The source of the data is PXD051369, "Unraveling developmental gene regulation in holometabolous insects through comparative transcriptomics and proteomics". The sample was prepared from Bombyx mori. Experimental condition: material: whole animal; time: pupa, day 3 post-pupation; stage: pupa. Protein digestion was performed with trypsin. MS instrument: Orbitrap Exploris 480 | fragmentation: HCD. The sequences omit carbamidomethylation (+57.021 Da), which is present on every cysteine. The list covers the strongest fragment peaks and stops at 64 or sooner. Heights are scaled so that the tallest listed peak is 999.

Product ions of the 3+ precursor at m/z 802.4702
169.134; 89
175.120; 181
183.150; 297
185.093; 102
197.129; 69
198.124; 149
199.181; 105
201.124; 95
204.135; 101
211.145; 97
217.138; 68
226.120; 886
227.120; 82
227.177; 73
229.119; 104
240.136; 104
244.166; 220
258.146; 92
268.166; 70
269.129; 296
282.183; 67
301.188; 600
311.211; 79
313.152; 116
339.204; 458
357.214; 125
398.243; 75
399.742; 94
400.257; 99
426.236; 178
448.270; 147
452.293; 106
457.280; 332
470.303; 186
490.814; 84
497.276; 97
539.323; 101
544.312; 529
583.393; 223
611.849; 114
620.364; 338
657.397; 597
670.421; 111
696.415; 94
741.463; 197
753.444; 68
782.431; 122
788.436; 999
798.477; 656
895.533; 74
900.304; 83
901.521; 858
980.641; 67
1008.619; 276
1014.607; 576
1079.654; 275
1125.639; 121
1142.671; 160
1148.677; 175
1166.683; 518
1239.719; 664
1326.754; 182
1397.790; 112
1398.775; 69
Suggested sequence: KEVILSAGPIASPQLLMLSGVGPK
Est. probability: 0.99
PTMs: none; Cleavages seen: 20 of 23; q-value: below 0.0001
Identified fragments: internal PI-CO (183.15) | internal SP (185.09) | internal PQ-CO (198.12) | internal IL-CO (199.18) | internal LS (201.12) | internal PI (211.15) | internal PQ (226.12) | internal IL (227.18) | internal EV (229.12) | b_2-H2O (240.14) | y_2 (244.17) | b_2 (258.15) | internal GPI (268.17) | internal PIA (282.18) | y_3 (301.19) | internal SPQ (313.15) | b_3-H2O (339.20) | b_3 (357.21) | b_8(2+) (399.74) | y_4 (400.26) | internal SPQL (426.24) | b_9(2+) (448.27) | b_4-H2O (452.29) | y_5 (457.28) | b_4 (470.30) | y_6 (544.31) | y_12-NH3(2+) (611.85) | y_12(2+) (620.36) | y_7 (657.40) | b_6 (670.42) | internal PQLLML (696.42) | b_7 (741.46) | y_8 (788.44) | b_8 (798.48) | b_9 (895.53) | y_9 (901.52) | b_10 (1008.62) | y_10 (1014.61) | b_11 (1079.65) | y_11-NH3 (1125.64) | y_11 (1142.67) | b_12-H2O (1148.68) | b_12 (1166.68) | y_12 (1239.72) | y_13 (1326.75) | y_14 (1397.79)